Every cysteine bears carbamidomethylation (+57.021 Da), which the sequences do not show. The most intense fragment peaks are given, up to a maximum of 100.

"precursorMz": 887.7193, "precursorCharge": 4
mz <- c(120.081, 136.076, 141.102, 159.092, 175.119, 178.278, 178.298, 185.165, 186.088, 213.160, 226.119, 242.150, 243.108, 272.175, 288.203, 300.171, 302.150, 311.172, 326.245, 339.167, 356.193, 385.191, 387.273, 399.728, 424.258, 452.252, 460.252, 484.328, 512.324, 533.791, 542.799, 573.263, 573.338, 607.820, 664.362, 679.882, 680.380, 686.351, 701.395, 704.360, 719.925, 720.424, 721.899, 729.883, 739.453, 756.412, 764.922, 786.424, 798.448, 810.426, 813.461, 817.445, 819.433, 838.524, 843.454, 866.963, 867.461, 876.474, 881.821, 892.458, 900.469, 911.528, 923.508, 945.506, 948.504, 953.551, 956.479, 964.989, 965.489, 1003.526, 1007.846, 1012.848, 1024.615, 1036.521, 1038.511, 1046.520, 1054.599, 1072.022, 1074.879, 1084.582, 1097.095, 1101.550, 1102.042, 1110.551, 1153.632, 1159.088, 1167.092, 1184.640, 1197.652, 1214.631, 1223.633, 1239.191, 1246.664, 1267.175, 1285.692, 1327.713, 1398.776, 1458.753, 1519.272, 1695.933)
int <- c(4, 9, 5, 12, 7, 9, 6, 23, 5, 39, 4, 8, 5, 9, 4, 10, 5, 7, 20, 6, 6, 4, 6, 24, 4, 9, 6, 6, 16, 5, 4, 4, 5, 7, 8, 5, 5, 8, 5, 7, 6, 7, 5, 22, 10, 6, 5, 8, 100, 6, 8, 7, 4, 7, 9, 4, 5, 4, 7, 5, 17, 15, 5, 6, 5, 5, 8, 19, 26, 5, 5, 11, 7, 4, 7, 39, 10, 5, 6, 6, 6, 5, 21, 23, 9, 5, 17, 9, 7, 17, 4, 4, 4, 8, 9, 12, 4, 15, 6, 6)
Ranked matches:
#1 LVIWPGFTTSILQYENNIMLCTDVSHKVLR 0.99
PTMs: only the fixed ones; Error: +3.2 ppm; Intensity explained: 53%; Bond coverage: 22 of 29; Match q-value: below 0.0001
Peak assignments:
120.081 → F immonium
136.076 → Y immonium
159.092 → W immonium
175.119 → y_1
185.165 → a_2
213.160 → b_2
242.150 → int(LQ)
272.175 → int(IW-28)
288.203 → y_2
300.171 → int(IW)
302.150 → int(PGF)
326.245 → b_3
387.273 → y_3
484.328 → a_4
512.324 → b_4
607.820 → y_10^2+
664.362 → y_11^2+
729.883 → y_12^2+
739.453 → y_6
786.424 → y_13^2+
813.461 → b_7
838.524 → y_7
843.454 → y_14^2+
900.469 → y_15^2+
953.551 → y_8
956.479 → y_16-17^2+
964.989 → y_16^2+
965.489 → y_16^2+ isotope
1012.848 → y_26^3+
1046.520 → y_17^2+
1054.599 → y_9
1074.879 → y_27^3+
1084.582 → b_10-18
1101.550 → y_18-18^2+
1102.042 → y_18-17^2+
1110.551 → y_18^2+
1167.092 → y_19^2+
1214.631 → y_10
1223.633 → y_20^2+
1327.713 → y_11
1458.753 → y_12
Likely co-fragmented peptide: QGGLLVNFHPSILTCLLPQLTSPR [z=3] - b_2 186.088, b_3 243.108, b_4 356.193, y_4 460.252, y_5 573.338, y_6 701.395, y_7 798.448, y_8 911.528, y_9 1024.615, y_10 1184.640, y_11 1285.692, y_12 1398.776

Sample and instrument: Species sampled: Mus musculus. Cleaved with trypsin. Acquired on LTQ Orbitrap Elite with HCD.